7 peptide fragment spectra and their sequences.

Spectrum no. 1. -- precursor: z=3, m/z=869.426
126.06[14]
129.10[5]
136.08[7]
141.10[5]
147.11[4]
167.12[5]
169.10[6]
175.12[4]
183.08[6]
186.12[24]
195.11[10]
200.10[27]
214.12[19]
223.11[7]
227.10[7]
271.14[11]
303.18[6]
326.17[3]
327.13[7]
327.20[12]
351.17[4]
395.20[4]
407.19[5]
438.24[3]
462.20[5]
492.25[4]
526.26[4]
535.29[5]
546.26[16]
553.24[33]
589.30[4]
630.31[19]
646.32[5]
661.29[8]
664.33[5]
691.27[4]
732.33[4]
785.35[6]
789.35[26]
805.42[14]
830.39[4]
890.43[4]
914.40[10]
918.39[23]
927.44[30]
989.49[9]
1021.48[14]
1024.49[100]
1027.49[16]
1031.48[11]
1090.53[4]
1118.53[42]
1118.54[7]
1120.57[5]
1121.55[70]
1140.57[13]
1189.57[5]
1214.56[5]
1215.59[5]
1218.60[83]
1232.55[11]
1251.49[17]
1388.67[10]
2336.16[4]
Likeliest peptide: AQAPPPDKEPEVEPPPPAEPEQEK
Probability correct: 90%
Next best: none in contention
PTMs: none | Order taken from the database: A1-Q2, P4-K8, E9-E13, A18-E19, P20-E23
Peak annotations:
126.06[14] <unknown>
129.10[5] <y1-H2O>
136.08[7] <unknown>
141.10[5] <int. AP-CO>
147.11[4] <y1>
167.12[5] <int. PP-CO>
169.10[6] <int. AP>
175.12[4] <unknown>
183.08[6] <b2-NH3>
186.12[24] <unknown>
195.11[10] <int. PP>
200.10[27] <b2>
214.12[19] <unknown>
223.11[7] <unknown>
227.10[7] <int. EP>
271.14[11] <b3>
303.18[6] <unknown>
326.17[3] <int. PEV>
327.13[7] <unknown>
327.20[12] <unknown>
351.17[4] <b4-NH3>
395.20[4] <int. PPAE>
407.19[5] <int. PPPD>
438.24[3] <int. PPDK>
462.20[5] <unknown>
492.25[4] <int. PPPAE>
526.26[4] <unknown>
535.29[5] <int. PPPDK>
546.26[16] <unknown>
553.24[33] <unknown>
589.30[4] <int. PPPPAE>
630.31[19] <y5>
646.32[5] <unknown>
661.29[8] <unknown>
664.33[5] <int. PPPDKE>
691.27[4] <unknown>
732.33[4] <unknown>
785.35[6] <unknown>
789.35[26] <unknown>
805.42[14] <b8>
830.39[4] <y7>
890.43[4] <unknown>
914.40[10] <unknown>
918.39[23] <unknown>
927.44[30] <y8>
989.49[9] <unknown>
1021.48[14] <unknown>
1024.49[100] <y9>
1027.49[16] <unknown>
1031.48[11] <unknown>
1090.53[4] <unknown>
1118.53[42] <unknown>
1118.54[7] <unknown>
1120.57[5] <unknown>
1121.55[70] <y10>
1140.57[13] <unknown>
1189.57[5] <unknown>
1214.56[5] <unknown>
1215.59[5] <unknown>
1218.60[83] <y11>
1232.55[11] <unknown>
1251.49[17] <unknown>
1388.67[10] <b13>
2336.16[4] <unknown>

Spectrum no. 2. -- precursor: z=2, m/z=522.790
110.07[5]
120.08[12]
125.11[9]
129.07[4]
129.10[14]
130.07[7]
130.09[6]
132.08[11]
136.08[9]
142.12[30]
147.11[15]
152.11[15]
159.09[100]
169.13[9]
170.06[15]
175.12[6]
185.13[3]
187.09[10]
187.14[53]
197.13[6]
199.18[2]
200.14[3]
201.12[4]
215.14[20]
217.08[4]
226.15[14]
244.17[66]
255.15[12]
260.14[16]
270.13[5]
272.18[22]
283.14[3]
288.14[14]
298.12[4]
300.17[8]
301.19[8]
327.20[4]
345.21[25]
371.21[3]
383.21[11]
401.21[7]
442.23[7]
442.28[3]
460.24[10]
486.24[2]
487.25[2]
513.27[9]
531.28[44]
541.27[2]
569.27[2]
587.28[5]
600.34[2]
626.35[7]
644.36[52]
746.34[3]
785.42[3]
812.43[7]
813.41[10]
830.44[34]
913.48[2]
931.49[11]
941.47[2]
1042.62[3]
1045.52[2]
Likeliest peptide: LTWLADTPK
Probability correct: 99%
Next best: none in contention
PTMs: none | Order taken from the database: none
Peak annotations:
110.07[5] <unknown>
120.08[12] <unknown>
125.11[9] <unknown>
129.07[4] <unknown>
129.10[14] <y1-H2O>
130.07[7] <unknown>
130.09[6] <y1-NH3>
132.08[11] <unknown>
136.08[9] <unknown>
142.12[30] <unknown>
147.11[15] <y1>
152.11[15] <unknown>
159.09[100] <imm. W>
169.13[9] <unknown>
170.06[15] <unknown>
175.12[6] <unknown>
185.13[3] <int. LA>
187.09[10] <unknown>
187.14[53] <a2>
197.13[6] <b2-H2O>
199.18[2] <unknown>
200.14[3] <unknown>
201.12[4] <unknown>
215.14[20] <b2>
217.08[4] <int. DT>
226.15[14] <y2-H2O>
244.17[66] <y2>
255.15[12] <unknown>
260.14[16] <unknown>
270.13[5] <unknown>
272.18[22] <int. WL-CO>
283.14[3] <unknown>
288.14[14] <unknown>
298.12[4] <unknown>
300.17[8] <int. WL>
301.19[8] <unknown>
327.20[4] <y3-H2O>
345.21[25] <y3>
371.21[3] <int. WLA>
383.21[11] <b3-H2O>
401.21[7] <unknown>
442.23[7] <y4-H2O>
442.28[3] <unknown>
460.24[10] <y4>
486.24[2] <int. WLAD>
487.25[2] <unknown>
513.27[9] <y5-H2O>
531.28[44] <y5>
541.27[2] <unknown>
569.27[2] <unknown>
587.28[5] <unknown>
600.34[2] <unknown>
626.35[7] <y6-H2O>
644.36[52] <y6>
746.34[3] <unknown>
785.42[3] <unknown>
812.43[7] <y7-H2O>
813.41[10] <y7-NH3>
830.44[34] <y7>
913.48[2] <y8-H2O>
931.49[11] <y8>
941.47[2] <unknown>
1042.62[3] <unknown>
1045.52[2] <unknown>

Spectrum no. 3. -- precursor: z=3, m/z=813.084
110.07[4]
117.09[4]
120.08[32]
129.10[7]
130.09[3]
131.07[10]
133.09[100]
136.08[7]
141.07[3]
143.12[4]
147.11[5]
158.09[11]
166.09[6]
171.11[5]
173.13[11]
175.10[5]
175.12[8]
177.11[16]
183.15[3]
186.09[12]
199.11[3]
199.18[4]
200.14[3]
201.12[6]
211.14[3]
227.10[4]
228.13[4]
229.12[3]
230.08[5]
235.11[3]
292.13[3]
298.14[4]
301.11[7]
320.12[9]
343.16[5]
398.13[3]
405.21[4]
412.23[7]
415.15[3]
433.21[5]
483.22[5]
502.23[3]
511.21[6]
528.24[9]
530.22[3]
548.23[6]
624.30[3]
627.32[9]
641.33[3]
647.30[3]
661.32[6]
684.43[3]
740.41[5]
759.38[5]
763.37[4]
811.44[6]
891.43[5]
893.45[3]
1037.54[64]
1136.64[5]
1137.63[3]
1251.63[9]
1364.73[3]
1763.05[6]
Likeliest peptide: NADNLLLDGFLDVPEALSQHQK
Probability correct: 99%
Next best: none in contention
PTMs: none | Order taken from the database: N1-A2, L7-F10, D12-V13, P14-E15, S18-Q19, H20-Q21
Peak annotations:
110.07[4] <imm. H>
117.09[4] <unknown>
120.08[32] <imm. F>
129.10[7] <y1-H2O>
130.09[3] <y1-NH3>
131.07[10] <unknown>
133.09[100] <unknown>
136.08[7] <unknown>
141.07[3] <unknown>
143.12[4] <unknown>
147.11[5] <y1>
158.09[11] <a2>
166.09[6] <unknown>
171.11[5] <unknown>
173.13[11] <unknown>
175.10[5] <unknown>
175.12[8] <unknown>
177.11[16] <unknown>
183.15[3] <unknown>
186.09[12] <b2>
199.11[3] <unknown>
199.18[4] <unknown>
200.14[3] <unknown>
201.12[6] <unknown>
211.14[3] <unknown>
227.10[4] <unknown>
228.13[4] <unknown>
229.12[3] <unknown>
230.08[5] <unknown>
235.11[3] <unknown>
292.13[3] <unknown>
298.14[4] <int. PEA>
301.11[7] <b3>
320.12[9] <int. DGF>
343.16[5] <int. DNL>
398.13[3] <b4-NH3>
405.21[4] <unknown>
412.23[7] <y3>
415.15[3] <b4>
433.21[5] <int. LDGF>
483.22[5] <unknown>
502.23[3] <unknown>
511.21[6] <b5-NH3>
528.24[9] <b5>
530.22[3] <unknown>
548.23[6] <unknown>
624.30[3] <b6-NH3>
627.32[9] <y5>
641.33[3] <b6>
647.30[3] <unknown>
661.32[6] <unknown>
684.43[3] <unknown>
740.41[5] <y6>
759.38[5] <unknown>
763.37[4] <unknown>
811.44[6] <y7>
891.43[5] <unknown>
893.45[3] <unknown>
1037.54[64] <y9>
1136.64[5] <unknown>
1137.63[3] <unknown>
1251.63[9] <y11>
1364.73[3] <y12>
1763.05[6] <unknown>

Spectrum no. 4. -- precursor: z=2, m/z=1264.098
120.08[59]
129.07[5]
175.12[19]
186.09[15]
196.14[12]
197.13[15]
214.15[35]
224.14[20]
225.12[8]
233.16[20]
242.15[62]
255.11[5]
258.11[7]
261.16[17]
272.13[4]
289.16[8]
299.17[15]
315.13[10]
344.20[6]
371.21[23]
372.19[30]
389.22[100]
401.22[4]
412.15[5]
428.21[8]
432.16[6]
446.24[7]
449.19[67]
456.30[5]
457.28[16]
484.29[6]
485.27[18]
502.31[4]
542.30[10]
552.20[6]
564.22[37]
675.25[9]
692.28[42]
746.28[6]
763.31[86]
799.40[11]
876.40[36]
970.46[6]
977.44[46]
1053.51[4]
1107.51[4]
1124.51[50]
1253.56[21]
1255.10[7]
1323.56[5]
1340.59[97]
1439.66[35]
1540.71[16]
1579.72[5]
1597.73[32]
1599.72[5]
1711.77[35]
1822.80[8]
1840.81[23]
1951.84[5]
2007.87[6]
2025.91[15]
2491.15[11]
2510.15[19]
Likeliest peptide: QLFIGQENGTVSEFTLAQDC(cam)NR
Probability correct: 99%
Next best: none in contention
PTMs: carbamidomethylation on C20 | Order taken from the database: Q1-L2, G5-Q6
Peak annotations:
120.08[59] <imm. F>
129.07[5] <unknown>
175.12[19] <y1>
186.09[15] <int. GQ>
196.14[12] <unknown>
197.13[15] <unknown>
214.15[35] <a2>
224.14[20] <b2-H2O>
225.12[8] <b2-NH3>
233.16[20] <int. LF-CO>
242.15[62] <b2>
255.11[5] <unknown>
258.11[7] <int. QE>
261.16[17] <int. LF>
272.13[4] <y2-NH3>
289.16[8] <y2>
299.17[15] <int. IGQ>
315.13[10] <int. GQE>
344.20[6] <unknown>
371.21[23] <b3-H2O>
372.19[30] <b3-NH3>
389.22[100] <b3>
401.22[4] <unknown>
412.15[5] <unknown>
428.21[8] <int. IGQE>
432.16[6] <y3-NH3>
446.24[7] <int. FIGQ>
449.19[67] <y3>
456.30[5] <unknown>
457.28[16] <unknown>
484.29[6] <b4-H2O>
485.27[18] <b4-NH3>
502.31[4] <b4>
542.30[10] <unknown>
552.20[6] <unknown>
564.22[37] <y4>
675.25[9] <y5-NH3>
692.28[42] <y5>
746.28[6] <y6-NH3>
763.31[86] <y6>
799.40[11] <b7-NH3>
876.40[36] <y7>
970.46[6] <b9-NH3>
977.44[46] <y8>
1053.51[4] <unknown>
1107.51[4] <unknown>
1124.51[50] <y9>
1253.56[21] <y10>
1255.10[7] <prec-H2O^2>
1323.56[5] <y11-NH3>
1340.59[97] <y11>
1439.66[35] <y12>
1540.71[16] <y13>
1579.72[5] <y14-H2O>
1597.73[32] <y14>
1599.72[5] <unknown>
1711.77[35] <y15>
1822.80[8] <y16-H2O>
1840.81[23] <y16>
1951.84[5] <y17-NH3>
2007.87[6] <y18-H2O>
2025.91[15] <y18>
2491.15[11] <unknown>
2510.15[19] <unknown>

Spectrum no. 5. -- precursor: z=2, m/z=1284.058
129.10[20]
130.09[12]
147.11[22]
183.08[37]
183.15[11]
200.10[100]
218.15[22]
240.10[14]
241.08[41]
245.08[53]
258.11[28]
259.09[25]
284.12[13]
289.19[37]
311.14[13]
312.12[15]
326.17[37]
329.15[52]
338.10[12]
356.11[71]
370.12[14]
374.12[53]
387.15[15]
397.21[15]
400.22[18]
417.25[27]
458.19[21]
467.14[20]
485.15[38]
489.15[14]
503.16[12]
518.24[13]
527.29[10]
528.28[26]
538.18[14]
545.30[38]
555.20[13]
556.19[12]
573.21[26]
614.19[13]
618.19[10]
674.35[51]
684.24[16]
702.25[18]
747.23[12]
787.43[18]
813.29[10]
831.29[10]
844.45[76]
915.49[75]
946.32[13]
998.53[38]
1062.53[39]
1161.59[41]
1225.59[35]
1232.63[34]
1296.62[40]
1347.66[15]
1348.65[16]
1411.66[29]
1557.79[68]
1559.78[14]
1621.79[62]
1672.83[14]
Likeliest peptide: AQEEDEEDPLDAYM(ox)AGLEQQAAK
Probability correct: 99%
Next best: none in contention
PTMs: oxidation on M14 | Order taken from the database: A1-Q2, E7-D8, P9-L10
Peak annotations:
129.10[20] <y1-H2O>
130.09[12] <y1-NH3>
147.11[22] <y1>
183.08[37] <b2-NH3>
183.15[11] <unknown>
200.10[100] <b2>
218.15[22] <y2>
240.10[14] <int. QE-H2O>
241.08[41] <int. EE-H2O>
245.08[53] <int. ED>
258.11[28] <int. QE>
259.09[25] <int. EE>
284.12[13] <unknown>
289.19[37] <y3>
311.14[13] <b3-H2O>
312.12[15] <b3-NH3>
326.17[37] <int. DPL>
329.15[52] <b3>
338.10[12] <unknown>
356.11[71] <int. EED-H2O>
370.12[14] <unknown>
374.12[53] <int. EED>
387.15[15] <int. QEE>
397.21[15] <int. PLDA>
400.22[18] <y4-NH3>
417.25[27] <y4>
458.19[21] <b4>
467.14[20] <unknown>
485.15[38] <unknown>
489.15[14] <int. DEED>
503.16[12] <int. EEDE>
518.24[13] <unknown>
527.29[10] <unknown>
528.28[26] <y5-NH3>
538.18[14] <unknown>
545.30[38] <y5>
555.20[13] <b5-H2O>
556.19[12] <b5-NH3>
573.21[26] <b5>
614.19[13] <unknown>
618.19[10] <unknown>
674.35[51] <y6>
684.24[16] <unknown>
702.25[18] <b6>
747.23[12] <unknown>
787.43[18] <y7>
813.29[10] <b7-H2O>
831.29[10] <unknown>
844.45[76] <y8>
915.49[75] <y9>
946.32[13] <unknown>
998.53[38] <y10-CH4SO>
1062.53[39] <y10>
1161.59[41] <y11-CH4SO>
1225.59[35] <y11>
1232.63[34] <y12-CH4SO>
1296.62[40] <y12>
1347.66[15] <y13-CH4SO>
1348.65[16] <unknown>
1411.66[29] <y13>
1557.79[68] <y15-CH4SO>
1559.78[14] <unknown>
1621.79[62] <y15>
1672.83[14] <y16-CH4SO>

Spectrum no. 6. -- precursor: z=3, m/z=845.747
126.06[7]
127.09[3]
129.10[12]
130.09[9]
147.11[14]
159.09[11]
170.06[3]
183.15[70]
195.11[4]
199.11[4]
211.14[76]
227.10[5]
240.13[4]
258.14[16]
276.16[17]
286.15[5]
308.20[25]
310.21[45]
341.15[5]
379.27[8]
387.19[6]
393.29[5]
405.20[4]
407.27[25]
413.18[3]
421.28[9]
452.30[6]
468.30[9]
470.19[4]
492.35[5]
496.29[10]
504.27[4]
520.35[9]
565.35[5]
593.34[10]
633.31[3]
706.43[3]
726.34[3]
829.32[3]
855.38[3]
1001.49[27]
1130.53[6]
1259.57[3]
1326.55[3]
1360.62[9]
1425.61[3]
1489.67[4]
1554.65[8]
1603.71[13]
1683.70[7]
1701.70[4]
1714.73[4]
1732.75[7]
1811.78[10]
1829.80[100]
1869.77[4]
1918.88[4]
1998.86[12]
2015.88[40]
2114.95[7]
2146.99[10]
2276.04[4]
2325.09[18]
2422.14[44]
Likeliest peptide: LPPLVWPENETEEPRDEVEEK
Probability correct: 99%
Next best: none in contention
PTMs: none | Order taken from the database: P14-D16
Peak annotations:
126.06[7] <unknown>
127.09[3] <unknown>
129.10[12] <y1-H2O>
130.09[9] <y1-NH3>
147.11[14] <y1>
159.09[11] <imm. W>
170.06[3] <unknown>
183.15[70] <a2>
195.11[4] <int. PP>
199.11[4] <int. PE-CO>
211.14[76] <b2>
227.10[5] <int. PE>
240.13[4] <unknown>
258.14[16] <y2-H2O>
276.16[17] <y2>
286.15[5] <int. VW>
308.20[25] <b3>
310.21[45] <int. PLV>
341.15[5] <int. PEN>
379.27[8] <unknown>
387.19[6] <y3-H2O>
393.29[5] <a4>
405.20[4] <y3>
407.27[25] <int. PPLV>
413.18[3] <int. WPE>
421.28[9] <b4>
452.30[6] <unknown>
468.30[9] <unknown>
470.19[4] <int. PENE>
492.35[5] <a5>
496.29[10] <int. PLVW>
504.27[4] <y4>
520.35[9] <b5>
565.35[5] <unknown>
593.34[10] <int. PPLVW>
633.31[3] <y5>
706.43[3] <b6>
726.34[3] <int. PRDEVE>
829.32[3] <unknown>
855.38[3] <unknown>
1001.49[27] <y8>
1130.53[6] <y9>
1259.57[3] <y10>
1326.55[3] <unknown>
1360.62[9] <y11>
1425.61[3] <unknown>
1489.67[4] <y12>
1554.65[8] <unknown>
1603.71[13] <y13>
1683.70[7] <unknown>
1701.70[4] <unknown>
1714.73[4] <y14-H2O>
1732.75[7] <y14>
1811.78[10] <y15-H2O>
1829.80[100] <y15>
1869.77[4] <unknown>
1918.88[4] <unknown>
1998.86[12] <y16-NH3>
2015.88[40] <y16>
2114.95[7] <y17>
2146.99[10] <unknown>
2276.04[4] <unknown>
2325.09[18] <y19>
2422.14[44] <y20>

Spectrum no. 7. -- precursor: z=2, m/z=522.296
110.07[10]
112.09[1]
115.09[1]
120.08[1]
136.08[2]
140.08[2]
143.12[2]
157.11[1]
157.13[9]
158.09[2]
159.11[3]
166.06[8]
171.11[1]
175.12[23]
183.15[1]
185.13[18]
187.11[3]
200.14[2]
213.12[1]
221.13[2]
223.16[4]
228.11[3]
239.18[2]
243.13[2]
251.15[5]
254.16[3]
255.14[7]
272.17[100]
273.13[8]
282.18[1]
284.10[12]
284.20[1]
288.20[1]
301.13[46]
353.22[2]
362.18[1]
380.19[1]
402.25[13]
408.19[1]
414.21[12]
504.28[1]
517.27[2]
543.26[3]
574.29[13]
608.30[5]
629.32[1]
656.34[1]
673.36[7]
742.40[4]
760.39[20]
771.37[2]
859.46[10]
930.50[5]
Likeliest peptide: IAVSVGDGAVR
Probability correct: 99%
Next best: none in contention
PTMs: none | Order taken from the database: G8-V10
Peak annotations:
110.07[10] <unknown>
112.09[1] <imm. R-NH3>
115.09[1] <unknown>
120.08[1] <unknown>
136.08[2] <unknown>
140.08[2] <unknown>
143.12[2] <unknown>
157.11[1] <y1-H2O>
157.13[9] <a2>
158.09[2] <y1-NH3>
159.11[3] <unknown>
166.06[8] <unknown>
171.11[1] <unknown>
175.12[23] <y1>
183.15[1] <unknown>
185.13[18] <b2>
187.11[3] <unknown>
200.14[2] <unknown>
213.12[1] <unknown>
221.13[2] <unknown>
223.16[4] <unknown>
228.11[3] <unknown>
239.18[2] <unknown>
243.13[2] <unknown>
251.15[5] <unknown>
254.16[3] <unknown>
255.14[7] <unknown>
272.17[100] <unknown>
273.13[8] <unknown>
282.18[1] <unknown>
284.10[12] <unknown>
284.20[1] <b3>
288.20[1] <unknown>
301.13[46] <unknown>
353.22[2] <b4-H2O>
362.18[1] <unknown>
380.19[1] <unknown>
402.25[13] <y4>
408.19[1] <unknown>
414.21[12] <unknown>
504.28[1] <unknown>
517.27[2] <y5>
543.26[3] <unknown>
574.29[13] <y6>
608.30[5] <unknown>
629.32[1] <unknown>
656.34[1] <y7-NH3>
673.36[7] <y7>
742.40[4] <unknown>
760.39[20] <y8>
771.37[2] <unknown>
859.46[10] <y9>
930.50[5] <y10>

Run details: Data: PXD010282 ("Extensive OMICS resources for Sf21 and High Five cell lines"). Species in the dataset: Spodoptera frugiperda and Trichoplusia ni. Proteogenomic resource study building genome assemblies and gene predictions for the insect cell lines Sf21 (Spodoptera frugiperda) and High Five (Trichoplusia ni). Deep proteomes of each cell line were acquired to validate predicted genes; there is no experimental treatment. The peptides come from proteins digested with trypsin. Peaks come from MaxQuant's processed lists, in which most multiply charged fragments are given as 1+.